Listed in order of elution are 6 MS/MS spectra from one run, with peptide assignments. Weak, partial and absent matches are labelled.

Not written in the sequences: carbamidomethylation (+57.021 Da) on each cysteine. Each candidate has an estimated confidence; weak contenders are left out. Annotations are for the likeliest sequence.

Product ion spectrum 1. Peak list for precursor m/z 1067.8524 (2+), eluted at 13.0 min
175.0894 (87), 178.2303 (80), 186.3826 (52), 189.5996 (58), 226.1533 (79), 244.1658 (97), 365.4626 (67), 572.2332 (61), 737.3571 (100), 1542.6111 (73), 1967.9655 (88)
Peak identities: 244.1658 y2 +PK, 737.3571 y6, 226.1533 y2-H2O, 175.0894 a2
Candidates, best first: {"AMGDEESGDS(ph)DGS(ph)PKTS(ph)PK": "weak", "AMGDEES(ph)GDSDGS(ph)PKTS(ph)PK": "very weak"}
The doubt is over which residue is modified.

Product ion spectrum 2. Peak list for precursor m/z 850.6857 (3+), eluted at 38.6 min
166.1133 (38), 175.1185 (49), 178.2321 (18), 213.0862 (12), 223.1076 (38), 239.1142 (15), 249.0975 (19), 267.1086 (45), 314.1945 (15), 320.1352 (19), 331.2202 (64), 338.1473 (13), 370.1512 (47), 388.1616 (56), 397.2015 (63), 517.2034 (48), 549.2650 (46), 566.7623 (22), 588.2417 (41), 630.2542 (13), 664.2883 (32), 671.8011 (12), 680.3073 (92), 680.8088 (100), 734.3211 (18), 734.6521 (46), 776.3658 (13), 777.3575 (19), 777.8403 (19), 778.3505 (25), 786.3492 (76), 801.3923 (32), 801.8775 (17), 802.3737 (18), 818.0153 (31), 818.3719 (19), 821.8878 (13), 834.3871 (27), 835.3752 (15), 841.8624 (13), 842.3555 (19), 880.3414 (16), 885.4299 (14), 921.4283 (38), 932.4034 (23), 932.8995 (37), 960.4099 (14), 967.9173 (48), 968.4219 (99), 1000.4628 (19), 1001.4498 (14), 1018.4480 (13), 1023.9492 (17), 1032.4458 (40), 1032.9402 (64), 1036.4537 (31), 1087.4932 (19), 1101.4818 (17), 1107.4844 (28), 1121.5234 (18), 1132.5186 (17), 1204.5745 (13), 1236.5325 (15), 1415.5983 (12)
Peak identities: 175.1185 y1 +R, 549.2650 y5, 664.2883 y6 +D, 834.3871 y8 +GL, 921.4283 y9 +S, 1036.4537 y10 +D, 1107.4844 y11 +A, 1236.5325 y12 +E, 223.1076 y4-NH3²⁺, 1018.4480 y10-H2O, 786.3492 b7-H3PO4, 885.4299 b8-H3PO4, 1000.4628 b9-H3PO4, 1087.4932 b10-H3PO4
Candidates, best first: {"T(ph)CEGRLSVDSQEADSGLDSGTER selected as M+1": "strong"}

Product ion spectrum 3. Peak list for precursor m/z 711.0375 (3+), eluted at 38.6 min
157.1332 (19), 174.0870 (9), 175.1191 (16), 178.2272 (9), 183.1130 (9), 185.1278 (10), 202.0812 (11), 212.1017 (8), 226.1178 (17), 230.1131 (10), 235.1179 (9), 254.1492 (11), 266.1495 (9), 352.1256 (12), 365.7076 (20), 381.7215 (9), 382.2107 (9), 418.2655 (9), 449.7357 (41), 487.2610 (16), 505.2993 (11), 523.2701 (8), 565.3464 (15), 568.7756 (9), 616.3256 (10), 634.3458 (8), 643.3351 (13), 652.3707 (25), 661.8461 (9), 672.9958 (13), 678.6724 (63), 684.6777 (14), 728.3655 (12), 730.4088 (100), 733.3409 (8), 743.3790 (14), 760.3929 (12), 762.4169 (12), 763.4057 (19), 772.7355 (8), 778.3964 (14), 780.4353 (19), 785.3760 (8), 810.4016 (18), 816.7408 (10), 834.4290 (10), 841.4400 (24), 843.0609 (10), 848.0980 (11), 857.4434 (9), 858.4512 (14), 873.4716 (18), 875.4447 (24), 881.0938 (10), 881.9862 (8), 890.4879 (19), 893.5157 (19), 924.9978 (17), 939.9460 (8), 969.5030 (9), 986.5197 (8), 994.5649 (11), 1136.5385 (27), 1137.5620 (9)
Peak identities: 418.2655 y4, 505.2993 y5 +S, 730.4088 y7 +PQ, 365.7076 y7²⁺, 986.5197 y9 +QQ, 890.4879 y16²⁺, 185.1278 b2 +AL, 352.1256 b3 +S(ph), 733.3409 b6 +PQR, 616.3256 y6-NH3, 841.4400 y8-NH3, 969.5030 y9-NH3, 924.9978 y17-H3PO4²⁺, 254.1492 b3-H3PO4, 157.1332 a2
Candidates, best first: {"ALS(ph)PQRPLTTQQPQSGTLK": "strong"}

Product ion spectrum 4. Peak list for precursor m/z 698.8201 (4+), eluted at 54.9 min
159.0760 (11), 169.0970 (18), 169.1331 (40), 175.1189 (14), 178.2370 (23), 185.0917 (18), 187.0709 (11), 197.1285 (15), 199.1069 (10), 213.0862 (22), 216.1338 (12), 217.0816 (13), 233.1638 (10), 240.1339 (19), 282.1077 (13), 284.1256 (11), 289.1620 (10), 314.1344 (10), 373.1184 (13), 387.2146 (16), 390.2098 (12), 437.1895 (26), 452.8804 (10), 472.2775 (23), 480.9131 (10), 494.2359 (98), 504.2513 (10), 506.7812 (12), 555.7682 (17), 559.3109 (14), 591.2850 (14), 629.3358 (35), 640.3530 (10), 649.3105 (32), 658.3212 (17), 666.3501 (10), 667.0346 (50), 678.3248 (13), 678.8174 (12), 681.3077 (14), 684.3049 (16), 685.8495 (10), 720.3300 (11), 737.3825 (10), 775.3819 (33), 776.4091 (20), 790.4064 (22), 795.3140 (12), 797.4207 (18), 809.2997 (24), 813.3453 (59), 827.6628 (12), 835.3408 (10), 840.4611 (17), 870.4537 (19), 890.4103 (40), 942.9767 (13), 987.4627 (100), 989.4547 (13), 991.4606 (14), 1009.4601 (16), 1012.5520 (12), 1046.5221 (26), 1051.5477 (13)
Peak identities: 175.1189 y1 +R, 629.3358 y7, 555.7682 y11²⁺, 685.8495 y13²⁺ +FI, 437.1895 b5, 809.2997 b8 +PCD, 797.4207 y9-H3PO4, 1012.5520 y11-H3PO4, 506.7812 y11-H3PO4²⁺, 989.4547 b19-H2O²⁺
Candidates, best first: {"GHAGNPCDPTDEGIFISKVS(ph)PTGAAGR selected as M+1": "strong"}

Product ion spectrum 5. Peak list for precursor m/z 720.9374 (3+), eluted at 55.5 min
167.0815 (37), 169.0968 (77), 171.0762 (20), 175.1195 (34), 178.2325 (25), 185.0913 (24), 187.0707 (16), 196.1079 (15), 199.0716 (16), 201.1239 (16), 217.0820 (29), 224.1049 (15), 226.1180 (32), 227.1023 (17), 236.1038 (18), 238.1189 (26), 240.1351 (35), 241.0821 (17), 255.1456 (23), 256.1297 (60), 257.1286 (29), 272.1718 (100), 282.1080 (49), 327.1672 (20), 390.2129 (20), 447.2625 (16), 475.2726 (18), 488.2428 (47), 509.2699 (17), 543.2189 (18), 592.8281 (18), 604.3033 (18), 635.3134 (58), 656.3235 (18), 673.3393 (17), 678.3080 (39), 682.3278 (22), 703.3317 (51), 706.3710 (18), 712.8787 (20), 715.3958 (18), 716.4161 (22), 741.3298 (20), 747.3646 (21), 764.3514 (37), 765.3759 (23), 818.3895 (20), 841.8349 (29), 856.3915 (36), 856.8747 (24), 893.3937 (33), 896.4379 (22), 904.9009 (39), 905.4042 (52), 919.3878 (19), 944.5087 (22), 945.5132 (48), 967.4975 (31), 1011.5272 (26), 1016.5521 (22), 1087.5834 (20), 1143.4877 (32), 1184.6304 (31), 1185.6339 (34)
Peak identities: 175.1195 y1 +R, 272.1718 y2 +P, 488.2428 y4 +SE, 635.3134 y5 +F, 764.3514 y6 +E, 893.3937 y7 +E, 1143.4877 y9 +SY, 217.0820 b2 +ES, 255.1456 y2-NH3, 841.8349 y14-H3PO4²⁺, 199.0716 b2-H2O
Candidates, best first: {"ESYS(ph)DSMHSYEEFSEPR selected as M+1": "weak", "ESYSDS(ph)MHSYEEFSEPR selected as M+1": "weak"}
The doubt is over which residue is modified.

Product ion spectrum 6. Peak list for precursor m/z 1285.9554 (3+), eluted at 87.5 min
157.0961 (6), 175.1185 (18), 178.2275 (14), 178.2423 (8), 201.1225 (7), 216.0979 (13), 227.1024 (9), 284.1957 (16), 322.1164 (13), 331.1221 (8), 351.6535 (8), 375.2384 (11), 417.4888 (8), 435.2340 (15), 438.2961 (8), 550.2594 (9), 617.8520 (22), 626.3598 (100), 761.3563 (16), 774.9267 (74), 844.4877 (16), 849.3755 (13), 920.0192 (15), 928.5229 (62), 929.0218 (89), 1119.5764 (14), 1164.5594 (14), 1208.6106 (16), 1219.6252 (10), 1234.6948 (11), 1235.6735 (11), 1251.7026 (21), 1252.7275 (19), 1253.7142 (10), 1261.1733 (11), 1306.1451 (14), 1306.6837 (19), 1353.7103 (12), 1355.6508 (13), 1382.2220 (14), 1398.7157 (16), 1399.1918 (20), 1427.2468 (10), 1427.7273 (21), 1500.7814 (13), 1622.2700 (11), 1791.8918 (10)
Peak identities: 175.1185 y1 +R, 375.2384 y3 +LS, 844.4877 y8, 1251.7026 y12, 626.3598 y12²⁺, 774.9267 y15²⁺ +PAE, 928.5229 y18²⁺ +PPL, 284.1957 b3 +GLL, 1234.6948 y12-NH3, 617.8520 y12-NH3²⁺, 201.1225 LS internal, 216.0979 SQ internal, 227.1024 EP internal, 331.1221 SGGE internal, 929.0218 y18²⁺+i
Candidates, best first: {"GLLSQNGSFGPSPVSGGECS(ph)PPLPAEPPGRPLSATLSR selected as M+2": "very weak", "GLLSQNGSFGPS(ph)PVSGGECSPPLPAEPPGRPLSATLSR selected as M+2": "very weak", "GLLS(ph)QN(deam)GSFGPSPVSGGECSPPLPAEPPGRPLSATLSR selected as M+1": "very weak", "GLLSQNGSFGPSPVS(ph)GGECSPPLPAEPPGRPLSATLSR selected as M+2": "very weak"}

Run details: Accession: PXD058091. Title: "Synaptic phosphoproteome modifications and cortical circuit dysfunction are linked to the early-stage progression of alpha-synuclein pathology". Origin (species): Mus musculus. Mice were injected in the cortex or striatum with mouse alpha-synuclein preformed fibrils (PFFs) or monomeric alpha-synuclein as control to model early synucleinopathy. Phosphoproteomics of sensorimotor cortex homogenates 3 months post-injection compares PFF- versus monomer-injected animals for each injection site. Recorded for this sample: strain: C57; material: sensorimotor cortex homogenate; treatment: alpha-synuclein preformed fibrils; time: 3 months post-injection; extract: phosphopeptide enrichment (PolyMAC). The proteins were cleaved with trypsin. Instrument used: Orbitrap Fusion Lumos. Fragmentation used: HCD.